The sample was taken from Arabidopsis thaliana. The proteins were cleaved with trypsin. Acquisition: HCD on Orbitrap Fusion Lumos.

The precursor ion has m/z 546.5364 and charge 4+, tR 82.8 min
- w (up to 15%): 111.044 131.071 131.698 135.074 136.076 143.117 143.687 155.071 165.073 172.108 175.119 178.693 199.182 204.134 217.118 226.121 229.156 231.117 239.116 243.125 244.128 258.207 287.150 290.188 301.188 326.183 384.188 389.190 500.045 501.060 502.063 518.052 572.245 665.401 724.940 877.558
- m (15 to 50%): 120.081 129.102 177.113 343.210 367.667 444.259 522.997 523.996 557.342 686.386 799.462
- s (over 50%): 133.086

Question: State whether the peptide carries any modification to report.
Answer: No.

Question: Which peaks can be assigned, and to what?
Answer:
175.119	y1
343.210	y3
172.108	y3++
444.259	y4
557.342	y5
686.386	y6
799.462	y7
239.116	b2
367.667	b6++
572.245	b9++
326.183	y3-NH3
120.081	immonium F

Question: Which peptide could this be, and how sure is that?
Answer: THQHTEFFDKLIELTPAR
Probability: 99%

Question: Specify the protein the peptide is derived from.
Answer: Surfeit locus protein 6 (AN1_LOCUS21330, A0A654FYJ4), residues 24 to 41; it is shared, with other genes numbering 3.

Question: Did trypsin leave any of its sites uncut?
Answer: No cut occurred after K10, so the count is 1.

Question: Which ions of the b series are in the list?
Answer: b2, b6 and b9.

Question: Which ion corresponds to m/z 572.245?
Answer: The peak at m/z 572.245 is b9++: the first 9 residues (THQHTEFFD), charge 2+.